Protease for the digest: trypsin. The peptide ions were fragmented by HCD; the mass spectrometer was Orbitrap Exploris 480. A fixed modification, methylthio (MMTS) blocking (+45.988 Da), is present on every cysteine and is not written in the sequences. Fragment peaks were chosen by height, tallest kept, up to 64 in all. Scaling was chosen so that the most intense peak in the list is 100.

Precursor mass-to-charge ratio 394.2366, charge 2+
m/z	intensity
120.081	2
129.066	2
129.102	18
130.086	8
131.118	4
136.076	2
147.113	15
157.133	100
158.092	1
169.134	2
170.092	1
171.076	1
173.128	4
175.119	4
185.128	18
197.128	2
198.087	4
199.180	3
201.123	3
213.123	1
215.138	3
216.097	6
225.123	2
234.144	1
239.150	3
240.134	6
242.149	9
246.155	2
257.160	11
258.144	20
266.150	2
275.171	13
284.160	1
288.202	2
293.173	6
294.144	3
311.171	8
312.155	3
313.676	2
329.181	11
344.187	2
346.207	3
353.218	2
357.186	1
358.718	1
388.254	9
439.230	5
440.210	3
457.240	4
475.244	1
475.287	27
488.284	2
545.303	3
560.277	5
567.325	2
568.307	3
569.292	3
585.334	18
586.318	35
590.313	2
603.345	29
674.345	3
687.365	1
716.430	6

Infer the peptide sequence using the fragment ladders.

With a charge of 2+, the precursor at m/z 394.2366 amounts to 786.459 Da as a neutral molecule.

y series, read from the C-terminus, starting from water plus a proton (19.018):
y1 147.113: +128.095 = K
y2 275.171: +128.058 = Q
y3 388.254: +113.083 = L/I
y4 475.287: +87.033 = S
y5 603.345: +128.058 = Q
y6 716.430: +113.085 = L/I
MH+ exceeds the last y ion by 71.04, corresponding to A

matched_peptide = ALQSLQK; calculated_mass = 786.460 Da. Caveat: nothing in these steps tells L from I.

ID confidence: almost certain
Ions assigned: 129.102 (y1-H2O+), 130.086 (y1-NH3+), 147.113 (y1+), 157.133 (a2+), 173.128 (SL-CO internal), 185.128 (b2+), 198.087 (QS-H2O internal), 201.123 (SL internal), 216.097 (QS internal), 242.149 (LQ internal), 257.160 (y2-H2O+), 258.144 (y2-NH3+), 275.171 (y2+), 293.173 (y5-H2O++), 311.171 (LQS-H2O internal), 329.181 (LQS internal), 358.718 (y6++), 388.254 (y3+), 457.240 (QSLQ internal), 475.287 (y4+), 585.334 (y5-H2O+), 586.318 (y5-NH3+), 603.345 (y5+), 716.430 (y6+)